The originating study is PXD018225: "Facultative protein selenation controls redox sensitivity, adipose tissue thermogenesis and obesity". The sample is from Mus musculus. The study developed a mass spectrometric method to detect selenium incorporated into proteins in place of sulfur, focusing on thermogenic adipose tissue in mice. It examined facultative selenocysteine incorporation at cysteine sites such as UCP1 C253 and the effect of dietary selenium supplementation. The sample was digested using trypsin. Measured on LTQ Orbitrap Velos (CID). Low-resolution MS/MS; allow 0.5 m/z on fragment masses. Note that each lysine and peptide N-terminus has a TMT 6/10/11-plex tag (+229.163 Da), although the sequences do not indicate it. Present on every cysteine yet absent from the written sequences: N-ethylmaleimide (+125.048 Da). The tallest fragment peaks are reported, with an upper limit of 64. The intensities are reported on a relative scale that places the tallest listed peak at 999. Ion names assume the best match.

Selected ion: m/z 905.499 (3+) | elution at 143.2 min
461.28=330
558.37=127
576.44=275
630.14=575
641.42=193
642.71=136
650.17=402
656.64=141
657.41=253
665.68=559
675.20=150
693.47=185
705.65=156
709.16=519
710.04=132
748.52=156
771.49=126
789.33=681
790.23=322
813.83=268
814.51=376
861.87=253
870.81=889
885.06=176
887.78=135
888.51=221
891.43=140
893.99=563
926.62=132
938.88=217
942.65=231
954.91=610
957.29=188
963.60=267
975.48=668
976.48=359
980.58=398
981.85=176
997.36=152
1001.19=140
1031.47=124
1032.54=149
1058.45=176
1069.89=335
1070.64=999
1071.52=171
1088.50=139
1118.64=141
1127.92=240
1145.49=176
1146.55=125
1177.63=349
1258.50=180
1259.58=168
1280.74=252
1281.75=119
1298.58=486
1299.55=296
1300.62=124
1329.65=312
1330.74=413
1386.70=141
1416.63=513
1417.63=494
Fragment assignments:
- 461.28: y4
- 576.44: y5
- 650.17: y12++
- 657.41: b4
- 675.20: y6
- 693.47: y13++
- 709.16: b11++
- 748.52: b12-H2O++
- 789.33: y7
- 790.23: y7 13C
- 813.83: b13++
- 870.81: b14++
- 888.51: y8
- 926.62: y17-H2O++
- 963.60: b16++
- 975.48: y9
- 976.48: y9 13C
- 1031.47: b7
- 1069.89: b18++
- 1088.50: y10
- 1118.64: b19-H2O++
- 1127.92: b19++
- 1145.49: b8
- 1146.55: b8 13C
- 1258.50: b9
- 1259.58: b9 13C
- 1298.58: y12
- 1299.55: y12 13C
- 1329.65: b10
- 1416.63: b11
- 1417.63: b11 13C
Best candidate: LNVTSTWNLASPLLSVNVDGTQR
Chance of being right: 99%
Modifications: only the fixed ones; Chemical formula: C116[13C]4H197N32[15N]O38; Calculated mass: 2713.4602 Da; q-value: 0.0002; Protein match: Propionyl-CoA carboxylase alpha chain, mitochondrial (Pcca, Q91ZA3); Residues: 586-608; Organism: Mus musculus; Residues whose order the peaks leave open: L1-T4, S5-W7, P12-L13, G20-R23